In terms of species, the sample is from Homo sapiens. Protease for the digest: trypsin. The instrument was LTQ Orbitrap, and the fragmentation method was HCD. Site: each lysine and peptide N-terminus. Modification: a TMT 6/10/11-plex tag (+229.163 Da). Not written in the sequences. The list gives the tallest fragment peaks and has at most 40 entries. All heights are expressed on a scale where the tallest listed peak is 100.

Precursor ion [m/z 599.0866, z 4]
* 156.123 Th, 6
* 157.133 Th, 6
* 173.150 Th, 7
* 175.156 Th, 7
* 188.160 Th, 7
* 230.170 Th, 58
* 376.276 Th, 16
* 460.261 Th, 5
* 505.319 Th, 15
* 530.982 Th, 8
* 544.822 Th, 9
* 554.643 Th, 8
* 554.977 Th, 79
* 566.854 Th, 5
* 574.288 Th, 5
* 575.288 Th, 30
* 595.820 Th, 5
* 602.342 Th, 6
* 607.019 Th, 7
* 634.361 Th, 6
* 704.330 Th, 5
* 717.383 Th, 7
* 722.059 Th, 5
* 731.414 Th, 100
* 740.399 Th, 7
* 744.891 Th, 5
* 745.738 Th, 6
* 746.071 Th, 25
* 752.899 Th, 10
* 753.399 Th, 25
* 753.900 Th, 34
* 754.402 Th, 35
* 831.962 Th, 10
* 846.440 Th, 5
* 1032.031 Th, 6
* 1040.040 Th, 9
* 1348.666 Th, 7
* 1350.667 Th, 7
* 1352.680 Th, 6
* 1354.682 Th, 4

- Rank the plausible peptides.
  TEDEKEKDPEEK 99%

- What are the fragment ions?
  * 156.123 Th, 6 unassigned
* 157.133 Th, 6 unassigned
* 173.150 Th, 7 unassigned
* 175.156 Th, 7 unassigned
* 188.160 Th, 7 unassigned
* 230.170 Th, 58 cleaved tag
* 376.276 Th, 16 y1
* 460.261 Th, 5 b2
* 505.319 Th, 15 y2
* 530.982 Th, 8 unassigned
* 544.822 Th, 9 unassigned
* 554.643 Th, 8 unassigned
* 554.977 Th, 79 b8+++
* 566.854 Th, 5 unassigned
* 574.288 Th, 5 unassigned
* 575.288 Th, 30 b3
* 595.820 Th, 5 b6++
* 602.342 Th, 6 unassigned
* 607.019 Th, 7 y9+++
* 634.361 Th, 6 y3
* 704.330 Th, 5 b4
* 717.383 Th, 7 unassigned
* 722.059 Th, 5 unassigned
* 731.414 Th, 100 y4
* 740.399 Th, 7 unassigned
* 744.891 Th, 5 unassigned
* 745.738 Th, 6 unassigned
* 746.071 Th, 25 unassigned
* 752.899 Th, 10 unassigned
* 753.399 Th, 25 unassigned
* 753.900 Th, 34 unassigned
* 754.402 Th, 35 unassigned
* 831.962 Th, 10 b8++
* 846.440 Th, 5 y5
* 1032.031 Th, 6 unassigned
* 1040.040 Th, 9 unassigned
* 1348.666 Th, 7 unassigned
* 1350.667 Th, 7 unassigned
* 1352.680 Th, 6 unassigned
* 1354.682 Th, 4 unassigned

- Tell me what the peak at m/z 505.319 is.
  At m/z 505.319 the ion is y2, which denotes the last 2 residues (EK), charge 1+.

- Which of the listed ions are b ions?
  b2, b3, b4, b6 and b8.